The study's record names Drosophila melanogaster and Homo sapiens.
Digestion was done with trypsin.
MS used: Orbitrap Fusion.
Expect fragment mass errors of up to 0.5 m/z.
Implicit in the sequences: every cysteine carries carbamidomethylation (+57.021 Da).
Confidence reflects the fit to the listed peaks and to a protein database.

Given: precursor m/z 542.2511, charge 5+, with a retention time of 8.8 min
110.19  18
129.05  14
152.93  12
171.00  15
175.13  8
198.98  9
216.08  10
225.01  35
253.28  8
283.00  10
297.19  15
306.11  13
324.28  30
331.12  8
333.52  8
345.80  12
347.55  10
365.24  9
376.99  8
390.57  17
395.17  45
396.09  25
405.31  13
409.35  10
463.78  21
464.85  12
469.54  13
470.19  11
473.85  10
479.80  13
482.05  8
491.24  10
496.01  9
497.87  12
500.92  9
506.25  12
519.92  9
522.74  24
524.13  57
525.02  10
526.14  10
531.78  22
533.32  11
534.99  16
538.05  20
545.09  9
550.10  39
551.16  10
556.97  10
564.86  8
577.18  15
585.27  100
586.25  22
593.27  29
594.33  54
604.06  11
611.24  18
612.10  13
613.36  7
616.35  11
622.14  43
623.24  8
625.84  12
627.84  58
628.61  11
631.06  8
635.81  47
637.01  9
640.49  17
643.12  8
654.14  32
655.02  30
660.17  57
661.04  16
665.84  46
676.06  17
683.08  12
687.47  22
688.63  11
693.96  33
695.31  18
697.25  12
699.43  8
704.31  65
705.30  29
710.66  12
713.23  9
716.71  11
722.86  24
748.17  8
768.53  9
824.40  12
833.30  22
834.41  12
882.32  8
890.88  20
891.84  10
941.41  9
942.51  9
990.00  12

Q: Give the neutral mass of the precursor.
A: It is 2706.219 Da, since (m/z − 1.00728) × 5 gives that value.

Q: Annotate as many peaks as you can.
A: y1 +R (175.13), y2 +R (331.12), y9^2 (585.27), y10^2 +T (635.81), y11^2 +H (704.31), y13^2 +EE (833.30), y14^2 +D (890.88), y14^3 (594.33), y15^2 +T (941.41), b2 +HS (225.01), b3 +V (324.28), b4 +A (395.17), b5 +E (524.13), b6 +S (611.24), b3-H2O or b6^2 (306.11), b5 13C (525.02)

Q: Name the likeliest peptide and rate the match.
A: HSVAESTNTDEEHTPQQHNPHRR, 99%

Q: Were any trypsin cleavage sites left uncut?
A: It contains 1, located after R22.

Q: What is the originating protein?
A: Protein split ends (spen, Q8SX83, Drosophila melanogaster), residues 2321 to 2343.

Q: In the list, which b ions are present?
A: b2, b3, b4, b5 and b6.

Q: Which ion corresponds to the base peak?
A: The ion y9^2 accounts for m/z 585.27: the last 9 residues (PQQHNPHRR), charge 2+.